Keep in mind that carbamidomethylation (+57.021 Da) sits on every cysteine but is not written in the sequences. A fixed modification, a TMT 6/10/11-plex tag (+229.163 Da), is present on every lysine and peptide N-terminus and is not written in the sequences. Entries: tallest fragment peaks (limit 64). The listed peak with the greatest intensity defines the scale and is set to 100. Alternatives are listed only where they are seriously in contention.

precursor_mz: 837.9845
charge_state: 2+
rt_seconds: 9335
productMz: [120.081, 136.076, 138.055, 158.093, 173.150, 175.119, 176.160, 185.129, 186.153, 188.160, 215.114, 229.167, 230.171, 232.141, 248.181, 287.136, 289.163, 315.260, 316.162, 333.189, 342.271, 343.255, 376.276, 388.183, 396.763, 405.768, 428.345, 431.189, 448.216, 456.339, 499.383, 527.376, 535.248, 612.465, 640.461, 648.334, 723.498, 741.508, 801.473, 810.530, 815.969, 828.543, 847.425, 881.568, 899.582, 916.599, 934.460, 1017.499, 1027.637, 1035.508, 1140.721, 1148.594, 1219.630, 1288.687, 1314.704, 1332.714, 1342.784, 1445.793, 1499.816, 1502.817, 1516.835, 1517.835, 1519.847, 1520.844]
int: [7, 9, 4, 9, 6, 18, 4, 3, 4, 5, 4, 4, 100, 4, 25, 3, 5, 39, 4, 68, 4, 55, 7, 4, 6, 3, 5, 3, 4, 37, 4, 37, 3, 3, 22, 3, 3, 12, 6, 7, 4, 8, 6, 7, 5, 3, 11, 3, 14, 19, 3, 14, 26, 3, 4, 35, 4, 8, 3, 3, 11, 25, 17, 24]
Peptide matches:
1. ILALTSAQISDTGR (prob. 99%)
Modified residues: only the fixed ones | Calculated monoisotopic mass: 1673.9515 Da | Matched intensity: 76% | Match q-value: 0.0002 | Organism: Homo sapiens | Neutral mass: 1673.954 Da
Identified fragments:
- y(1)-NH3, 158.093
- y(1), 175.119
- LA internal, 185.129
- y(2)-NH3, 215.114
- intact tag, 230.171
- y(2), 232.141
- SAQ internal, 287.136
- a(1), 315.260
- y(3)-NH3, 316.162
- y(3), 333.189
- b(1), 343.255
- TSAQ internal, 388.183
- a(2), 428.345
- y(4)-NH3, 431.189
- y(4), 448.216
- b(2), 456.339
- a(3), 499.383
- b(3), 527.376
- y(5), 535.248
- a(4), 612.465
- b(4), 640.461
- y(6), 648.334
- b(5)-H2O, 723.498
- b(5), 741.508
- b(6)-H2O, 810.530
- b(6), 828.543
- y(8), 847.425
- b(7)-H2O, 881.568
- b(7), 899.582
- y(9), 934.460
- y(10)-H2O, 1017.499
- b(8), 1027.637
- y(10), 1035.508
- b(9), 1140.721
- y(11), 1148.594
- y(12), 1219.630
- y(13)-H2O, 1314.704
- y(13), 1332.714
- b(11), 1342.784

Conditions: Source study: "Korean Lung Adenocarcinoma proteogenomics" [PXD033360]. The sample under study is from Homo sapiens. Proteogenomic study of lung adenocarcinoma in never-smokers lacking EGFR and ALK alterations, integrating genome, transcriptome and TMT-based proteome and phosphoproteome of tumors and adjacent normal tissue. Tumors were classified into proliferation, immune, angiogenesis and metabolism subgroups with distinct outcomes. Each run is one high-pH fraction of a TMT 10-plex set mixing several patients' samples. Protease used: trypsin. Instrument: Q Exactive (fragmentation by HCD).